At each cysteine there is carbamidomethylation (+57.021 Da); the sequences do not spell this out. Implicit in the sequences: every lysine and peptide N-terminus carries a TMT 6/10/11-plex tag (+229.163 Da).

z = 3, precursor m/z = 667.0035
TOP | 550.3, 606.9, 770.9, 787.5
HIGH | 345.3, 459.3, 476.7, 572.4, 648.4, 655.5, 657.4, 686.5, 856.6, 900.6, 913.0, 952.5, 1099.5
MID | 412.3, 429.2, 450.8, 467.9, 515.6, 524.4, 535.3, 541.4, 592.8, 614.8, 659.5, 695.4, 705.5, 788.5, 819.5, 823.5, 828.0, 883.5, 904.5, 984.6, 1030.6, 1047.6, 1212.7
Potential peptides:
1. SMSCQEFITNLNGLR	99%
Elemental formula: C81[13C]4H140N23[15N]O27S2 | Intensity explained: 86% | Bonds covered: 12 of 14 | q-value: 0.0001 | Protein: PH and SEC7 domain-containing protein 4 (PSD4, Q8NDX1) | Location: 702-716 | Residues whose order the peaks leave open: S1-S3
Peak assignments:
345.3	y3
412.3	b5^2+
450.8	y8^2+
459.3	y4
515.6	y9-H2O^2+
524.4	y9^2+
535.3	b3
541.4	b7-H2O^2+
550.3	b7^2+
572.4	y5
606.9	b8^2+
648.4	b9-H2O^2+
657.4	b9^2+
686.5	y6
695.4	b4
705.5	b10-H2O^2+
770.9	b11^2+
787.5	y7
788.5	y7 13C
823.5	b5
828.0	b12^2+
856.6	b13^2+
883.5	y8-NH3
900.6	y8
913.0	b14^2+
952.5	b6
1030.6	y9-NH3
1047.6	y9
1099.5	b7
1212.7	b8

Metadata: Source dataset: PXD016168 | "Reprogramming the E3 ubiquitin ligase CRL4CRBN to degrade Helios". Sample origin: Homo sapiens. Sample conditions: run type: fraction series; strain: Jurkat; material: cells; health: T-cell acute lymphoblastic leukemia cell line; time: 4 hours; tmt channels: vehicle (DMSO) x3, ALV1 1 µM, ALV2 1 µM; fraction: 11. Protease used: trypsin. Peptides were fragmented with CID and the spectra were recorded on Orbitrap Fusion Lumos. Fragment masses are of low resolution, good to about 0.5 m/z.